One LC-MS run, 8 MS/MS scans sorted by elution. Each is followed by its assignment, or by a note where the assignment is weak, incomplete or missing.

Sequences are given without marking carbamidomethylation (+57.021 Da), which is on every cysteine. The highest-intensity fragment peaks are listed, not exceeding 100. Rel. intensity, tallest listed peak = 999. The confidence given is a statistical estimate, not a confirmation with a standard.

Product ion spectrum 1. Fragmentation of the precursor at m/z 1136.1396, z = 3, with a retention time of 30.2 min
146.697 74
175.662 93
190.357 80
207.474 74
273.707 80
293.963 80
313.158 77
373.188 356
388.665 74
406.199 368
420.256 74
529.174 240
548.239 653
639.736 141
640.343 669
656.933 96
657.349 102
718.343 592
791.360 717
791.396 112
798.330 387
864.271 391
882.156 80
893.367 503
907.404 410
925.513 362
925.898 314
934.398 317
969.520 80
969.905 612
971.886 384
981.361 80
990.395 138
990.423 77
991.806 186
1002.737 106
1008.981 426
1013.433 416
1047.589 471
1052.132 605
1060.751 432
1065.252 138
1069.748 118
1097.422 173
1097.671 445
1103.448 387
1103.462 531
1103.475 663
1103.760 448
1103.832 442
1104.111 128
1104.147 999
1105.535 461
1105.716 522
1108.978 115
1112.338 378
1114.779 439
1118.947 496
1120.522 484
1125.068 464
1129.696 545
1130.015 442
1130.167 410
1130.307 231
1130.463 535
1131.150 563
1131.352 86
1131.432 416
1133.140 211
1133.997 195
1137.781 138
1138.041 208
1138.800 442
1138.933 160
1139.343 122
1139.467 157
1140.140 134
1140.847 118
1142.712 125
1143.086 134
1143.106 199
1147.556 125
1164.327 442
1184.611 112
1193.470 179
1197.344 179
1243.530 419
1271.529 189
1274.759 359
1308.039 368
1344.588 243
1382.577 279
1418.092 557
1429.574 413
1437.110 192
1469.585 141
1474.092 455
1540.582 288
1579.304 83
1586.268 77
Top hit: AAFTT(ph)PDHAPLS(ph)PQSSVASSGSEQTEEQGSSR (0.30) or AAFT(ph)TPDHAPLS(ph)PQSSVASSGSEQTEEQGSSR (0.15) or AAFT(ph)T(ph)PDHAPLSPQSSVASSGSEQTEEQGSSR (0.05)
Positional isomers that this scan does not fully resolve.
Labelled peaks for the leading candidate: y4 = 406.199; y24^2+ = 1243.530; y27^2+ = 1418.092; b17^2+ = 934.398; b18^2+ = 969.905; b19^2+ = 1013.433; b23^2+ = 1193.470; b25^2+ = 1308.039; b4-H2O = 373.188; b12-H3PO4 = 1271.529; parent-H3PO4^3+ = 1103.475; parent-NH3^3+ = 1130.463

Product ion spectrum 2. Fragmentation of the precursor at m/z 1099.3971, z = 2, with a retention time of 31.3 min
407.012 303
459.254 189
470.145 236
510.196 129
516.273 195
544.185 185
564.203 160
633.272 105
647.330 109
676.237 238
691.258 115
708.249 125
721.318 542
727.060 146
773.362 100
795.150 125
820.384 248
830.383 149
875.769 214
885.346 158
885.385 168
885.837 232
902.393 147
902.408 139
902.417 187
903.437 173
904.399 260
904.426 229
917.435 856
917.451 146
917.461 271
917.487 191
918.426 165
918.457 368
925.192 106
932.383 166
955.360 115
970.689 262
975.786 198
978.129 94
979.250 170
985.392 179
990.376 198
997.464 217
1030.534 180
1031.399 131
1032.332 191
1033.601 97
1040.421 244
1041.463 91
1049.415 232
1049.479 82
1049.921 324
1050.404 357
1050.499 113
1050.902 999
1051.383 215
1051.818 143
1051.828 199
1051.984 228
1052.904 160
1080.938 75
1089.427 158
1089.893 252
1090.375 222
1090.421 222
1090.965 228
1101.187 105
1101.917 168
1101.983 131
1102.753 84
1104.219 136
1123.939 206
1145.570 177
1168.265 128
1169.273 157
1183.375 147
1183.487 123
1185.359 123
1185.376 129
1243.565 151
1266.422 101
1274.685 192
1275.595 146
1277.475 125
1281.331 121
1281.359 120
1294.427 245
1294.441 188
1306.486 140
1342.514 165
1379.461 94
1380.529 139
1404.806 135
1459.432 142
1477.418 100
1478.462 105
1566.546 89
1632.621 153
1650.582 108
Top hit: S(ph)DS(ph)ESEEEDLPVGEEVCK (0.35) or S(ph)DSES(ph)EEEDLPVGEEVCK (0.35) or SDS(ph)ES(ph)EEEDLPVGEEVCK (0.20)
Positional isomers that this scan does not fully resolve.
Labelled peaks for the leading candidate: y6 = 721.318; y7 = 820.384; y8 = 917.435; y9 = 1030.534; y10 = 1145.570; b6 = 795.150; b9 = 1168.265; b10 = 1281.331; b10-H3PO4 = 1183.375; b12-H3PO4 = 1379.461; b12-H2O = 1459.432; parent-H3PO4^2+ = 1050.404; parent-H2O^2+ = 1090.375; b9 isotope = 1169.273

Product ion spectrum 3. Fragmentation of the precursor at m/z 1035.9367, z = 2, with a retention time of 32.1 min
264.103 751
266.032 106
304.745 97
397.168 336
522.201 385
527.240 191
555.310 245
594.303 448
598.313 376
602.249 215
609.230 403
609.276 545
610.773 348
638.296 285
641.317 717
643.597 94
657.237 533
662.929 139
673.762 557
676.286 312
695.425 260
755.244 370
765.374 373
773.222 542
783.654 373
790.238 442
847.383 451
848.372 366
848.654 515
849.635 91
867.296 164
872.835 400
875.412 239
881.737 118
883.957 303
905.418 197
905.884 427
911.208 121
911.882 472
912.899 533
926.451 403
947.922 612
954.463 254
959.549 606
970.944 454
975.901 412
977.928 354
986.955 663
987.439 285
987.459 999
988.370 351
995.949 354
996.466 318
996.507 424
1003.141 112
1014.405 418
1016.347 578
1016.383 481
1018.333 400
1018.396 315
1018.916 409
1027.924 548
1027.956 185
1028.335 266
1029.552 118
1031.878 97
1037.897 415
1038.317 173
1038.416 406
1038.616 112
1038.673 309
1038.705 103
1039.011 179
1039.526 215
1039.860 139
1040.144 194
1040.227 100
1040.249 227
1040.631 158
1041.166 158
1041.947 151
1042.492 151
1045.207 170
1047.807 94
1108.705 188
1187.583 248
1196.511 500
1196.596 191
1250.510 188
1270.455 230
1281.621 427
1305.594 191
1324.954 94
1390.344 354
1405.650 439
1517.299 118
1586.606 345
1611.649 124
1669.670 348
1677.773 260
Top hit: NFMEST(ph)PEPRPNEWEK (0.75) or NFMES(ph)TPEPRPNEWEK (0.15)
Positional isomers that this scan does not fully resolve.
Labelled peaks for the leading candidate: y10 = 1281.621; y10^2+ = 641.317; b4 = 522.201; b5 = 609.230; b6 = 790.238; b8 = 1016.347; b6-NH3 = 773.222; parent-H3PO4^2+ = 986.955; parent-H3PO4^2+ isotope = 987.459

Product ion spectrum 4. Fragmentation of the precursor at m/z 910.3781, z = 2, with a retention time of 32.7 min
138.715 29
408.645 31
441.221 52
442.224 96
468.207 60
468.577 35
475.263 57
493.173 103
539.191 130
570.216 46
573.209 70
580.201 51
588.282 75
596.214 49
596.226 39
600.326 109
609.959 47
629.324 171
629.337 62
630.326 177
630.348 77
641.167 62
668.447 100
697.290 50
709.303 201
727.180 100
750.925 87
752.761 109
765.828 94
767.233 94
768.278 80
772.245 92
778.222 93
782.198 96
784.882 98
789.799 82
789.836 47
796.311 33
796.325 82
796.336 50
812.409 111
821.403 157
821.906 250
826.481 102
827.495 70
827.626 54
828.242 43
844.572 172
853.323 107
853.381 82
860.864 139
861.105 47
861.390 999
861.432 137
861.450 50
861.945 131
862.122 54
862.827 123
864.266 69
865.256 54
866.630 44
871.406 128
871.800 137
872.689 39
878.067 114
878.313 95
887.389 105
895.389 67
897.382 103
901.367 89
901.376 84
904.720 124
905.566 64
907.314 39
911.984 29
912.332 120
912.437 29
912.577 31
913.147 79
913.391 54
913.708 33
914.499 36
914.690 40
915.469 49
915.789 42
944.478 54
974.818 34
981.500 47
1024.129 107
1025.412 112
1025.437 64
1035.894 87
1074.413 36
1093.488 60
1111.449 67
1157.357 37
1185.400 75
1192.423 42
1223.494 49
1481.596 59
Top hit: TRNS(ph)GIWES(ph)PELDR (0.55) or T(ph)RNSGIWES(ph)PELDR (0.35)
Positional isomers that this scan does not fully resolve.
Labelled peaks for the leading candidate: y5 = 629.324; y6 = 796.325; y8 = 1111.449; b4 = 539.191; b5 = 596.214; b6 = 709.303; b7 = 895.389; b4-H3PO4 = 441.221; parent-H3PO4^2+ = 861.390; parent-H2O^2+ = 901.367

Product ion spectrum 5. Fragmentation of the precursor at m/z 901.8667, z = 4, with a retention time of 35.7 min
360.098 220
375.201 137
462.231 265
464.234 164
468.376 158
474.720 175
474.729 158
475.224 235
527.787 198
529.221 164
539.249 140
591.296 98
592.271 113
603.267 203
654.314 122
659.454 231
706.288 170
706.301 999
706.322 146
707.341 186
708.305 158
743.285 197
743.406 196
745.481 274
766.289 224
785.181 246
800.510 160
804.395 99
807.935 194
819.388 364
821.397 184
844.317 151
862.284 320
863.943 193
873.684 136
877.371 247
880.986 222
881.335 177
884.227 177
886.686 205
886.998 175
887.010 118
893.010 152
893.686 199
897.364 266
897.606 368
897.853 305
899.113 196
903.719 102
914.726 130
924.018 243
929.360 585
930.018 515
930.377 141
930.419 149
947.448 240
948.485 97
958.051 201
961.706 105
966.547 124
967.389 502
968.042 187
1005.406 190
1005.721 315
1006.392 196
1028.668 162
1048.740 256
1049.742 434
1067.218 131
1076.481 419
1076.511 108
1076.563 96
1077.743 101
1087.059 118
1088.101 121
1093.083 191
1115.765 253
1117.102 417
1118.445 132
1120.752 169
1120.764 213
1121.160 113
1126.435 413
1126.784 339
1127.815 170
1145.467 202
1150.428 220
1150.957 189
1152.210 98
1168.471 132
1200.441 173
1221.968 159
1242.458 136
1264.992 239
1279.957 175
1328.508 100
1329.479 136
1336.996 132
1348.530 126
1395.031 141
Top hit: NIDDAS(ph)QMDLFHRDSDDDQTEEQLDESEAR (0.70) or NIDDASQMDLFHRDS(ph)DDDQTEEQLDESEAR (0.15)
Positional isomers that this scan does not fully resolve.
Labelled peaks for the leading candidate: y3 = 375.201; y4 = 462.231; y6 = 706.301; y7 = 819.388; y8 = 947.448; y9 = 1076.481; y10^2+ = 603.267; y26^3+ = 1049.742; y27^3+ = 1088.101; y28^3+ = 1126.435; b5 = 529.221; b20^2+ = 1200.441; b21^2+ = 1264.992; b22^2+ = 1329.479; b22^3+ = 886.686; b23^3+ = 929.360; b25^3+ = 1005.406; y8-NH3 = 930.419; parent-H3PO4^4+ = 877.371; parent-H2O^4+ = 897.364; parent-NH3^4+ = 897.606; parent-NH3^4+ isotope = 897.853

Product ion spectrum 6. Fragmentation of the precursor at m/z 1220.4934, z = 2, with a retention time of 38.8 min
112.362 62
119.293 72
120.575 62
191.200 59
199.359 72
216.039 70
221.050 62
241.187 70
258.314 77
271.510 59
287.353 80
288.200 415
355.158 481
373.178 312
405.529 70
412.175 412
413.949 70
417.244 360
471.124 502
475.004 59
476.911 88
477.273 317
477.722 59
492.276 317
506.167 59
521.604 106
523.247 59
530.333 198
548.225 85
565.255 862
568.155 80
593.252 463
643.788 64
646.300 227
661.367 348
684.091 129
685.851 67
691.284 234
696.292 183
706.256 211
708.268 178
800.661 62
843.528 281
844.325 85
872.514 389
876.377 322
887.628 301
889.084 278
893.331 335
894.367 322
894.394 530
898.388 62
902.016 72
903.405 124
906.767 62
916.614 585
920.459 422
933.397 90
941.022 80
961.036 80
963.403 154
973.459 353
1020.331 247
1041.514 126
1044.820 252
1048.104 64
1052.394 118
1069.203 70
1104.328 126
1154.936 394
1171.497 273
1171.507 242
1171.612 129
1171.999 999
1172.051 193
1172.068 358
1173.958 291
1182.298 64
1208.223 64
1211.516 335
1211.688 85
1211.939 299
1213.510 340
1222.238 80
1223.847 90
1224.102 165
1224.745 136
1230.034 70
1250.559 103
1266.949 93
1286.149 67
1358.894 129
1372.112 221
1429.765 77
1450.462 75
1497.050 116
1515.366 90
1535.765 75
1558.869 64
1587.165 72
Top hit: TAAGEYDSVS(ph)ESEDEEMLEIR (0.45) or TAAGEYDS(ph)VSESEDEEMLEIR (0.30) or TAAGEYDSVSES(ph)EDEEMLEIR (0.15)
Positional isomers that this scan does not fully resolve.
Labelled peaks for the leading candidate: y2 = 288.200; y3 = 417.244; y4 = 530.333; y5 = 661.367; y10 = 1250.559; b6 = 593.252; b9 = 894.394; b5-H2O = 412.175; b9-H2O = 876.377; b10-H3PO4 = 963.403; a6 = 565.255; parent-H3PO4^2+ = 1171.507

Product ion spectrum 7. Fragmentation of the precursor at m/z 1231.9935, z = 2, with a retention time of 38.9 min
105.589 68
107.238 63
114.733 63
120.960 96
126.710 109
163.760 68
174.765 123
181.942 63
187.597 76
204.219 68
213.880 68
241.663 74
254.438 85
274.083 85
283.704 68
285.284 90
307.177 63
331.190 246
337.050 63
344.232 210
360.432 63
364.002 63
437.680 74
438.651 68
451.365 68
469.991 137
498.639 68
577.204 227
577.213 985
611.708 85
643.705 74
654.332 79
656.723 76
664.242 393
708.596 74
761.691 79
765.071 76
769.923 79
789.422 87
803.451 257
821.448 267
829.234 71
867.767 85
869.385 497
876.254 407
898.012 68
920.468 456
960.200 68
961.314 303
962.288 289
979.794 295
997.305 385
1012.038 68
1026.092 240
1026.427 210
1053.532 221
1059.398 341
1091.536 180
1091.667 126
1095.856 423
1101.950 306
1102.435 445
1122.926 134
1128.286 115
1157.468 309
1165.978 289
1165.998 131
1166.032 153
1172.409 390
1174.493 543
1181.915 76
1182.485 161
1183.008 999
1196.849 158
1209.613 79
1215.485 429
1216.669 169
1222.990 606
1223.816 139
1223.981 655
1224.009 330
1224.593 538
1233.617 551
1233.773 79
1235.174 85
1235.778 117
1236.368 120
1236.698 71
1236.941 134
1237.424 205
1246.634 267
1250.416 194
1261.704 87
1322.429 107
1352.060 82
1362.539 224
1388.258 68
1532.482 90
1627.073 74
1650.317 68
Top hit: KFVEWLQNAEEES(ph)ESEGEEN (0.85)
PTMs: phosphorylation on S13 | Calculated mass: 2461.9799 Da | Precursor mass error: -3.0 ppm | Share of listed intensity explained: 20% | Bond coverage: 5 of 19 | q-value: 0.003 | Stretches of unproven order: K1-L6, N8-E14, E16-E19
Labelled peaks: y5 = 577.213; y6 = 664.242; y13 = 1532.482; b6 = 803.451; b19^2+ = 1165.978; b19-NH3^2+ = 1157.468; parent-H3PO4^2+ = 1183.008; parent-H2O^2+ = 1222.990

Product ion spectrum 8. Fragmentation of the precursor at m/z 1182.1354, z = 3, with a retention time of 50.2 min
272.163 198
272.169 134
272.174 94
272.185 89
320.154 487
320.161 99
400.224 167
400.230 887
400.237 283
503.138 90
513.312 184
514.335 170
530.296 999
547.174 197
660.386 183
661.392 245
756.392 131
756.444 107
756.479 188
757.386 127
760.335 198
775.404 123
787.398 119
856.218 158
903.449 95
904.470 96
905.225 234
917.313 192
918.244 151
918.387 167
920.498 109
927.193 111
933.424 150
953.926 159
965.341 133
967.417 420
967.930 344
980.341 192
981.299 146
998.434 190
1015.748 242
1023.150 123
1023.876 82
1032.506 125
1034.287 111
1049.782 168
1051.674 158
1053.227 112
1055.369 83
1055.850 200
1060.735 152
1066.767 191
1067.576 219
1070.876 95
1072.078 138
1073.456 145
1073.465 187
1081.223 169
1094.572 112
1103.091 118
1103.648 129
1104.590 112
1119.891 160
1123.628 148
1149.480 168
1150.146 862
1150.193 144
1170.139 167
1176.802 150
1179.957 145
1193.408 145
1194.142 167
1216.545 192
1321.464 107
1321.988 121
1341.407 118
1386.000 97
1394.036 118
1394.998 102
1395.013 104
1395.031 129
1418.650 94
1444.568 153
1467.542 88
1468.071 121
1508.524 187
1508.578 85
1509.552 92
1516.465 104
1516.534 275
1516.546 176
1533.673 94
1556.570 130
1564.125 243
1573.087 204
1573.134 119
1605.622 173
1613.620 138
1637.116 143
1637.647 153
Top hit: TFAPLPEFEQEEDDGEVT(ph)EDS(ph)DEDFIQPR (0.90)
PTMs: phosphorylation on T18 and phosphorylation on S21 | Calculated mass: 3543.3804 Da | Precursor mass error: +1.1 ppm | Share of listed intensity explained: 24% | Bond coverage: 12 of 28 | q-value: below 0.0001 | Stretches of unproven order: T1-A3, P4-L5, P6-E7, Q10-E12, D14-E23, P28-R29
Labelled peaks: y2 = 272.174; y3 = 400.230; y4 = 513.312; y5 = 660.386; y6 = 775.404; y21^2+ = 1321.464; y22^2+ = 1394.998; b3 = 320.161; b5 = 530.296; b7 = 756.392; b8 = 903.449; b9 = 1032.506; b12 = 1418.650; b13 = 1533.673; y6-H2O = 757.386; y17-NH3^2+ = 1055.369; y18-NH3^2+ = 1119.891; y22-H2O^2+ = 1386.000; y26-H3PO4^2+ = 1564.125; parent-H3PO4^3+ = 1149.480

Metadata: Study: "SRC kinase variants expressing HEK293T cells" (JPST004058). The sample analysed here came from Homo sapiens. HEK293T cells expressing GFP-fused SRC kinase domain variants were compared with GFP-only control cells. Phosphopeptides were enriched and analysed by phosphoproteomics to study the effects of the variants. Conditions of this sample: strain: HEK293T; material: cell lysate; extract: TiO2 phosphopeptide enrichment; genotype: GFP only (control). The digestion used trypsin.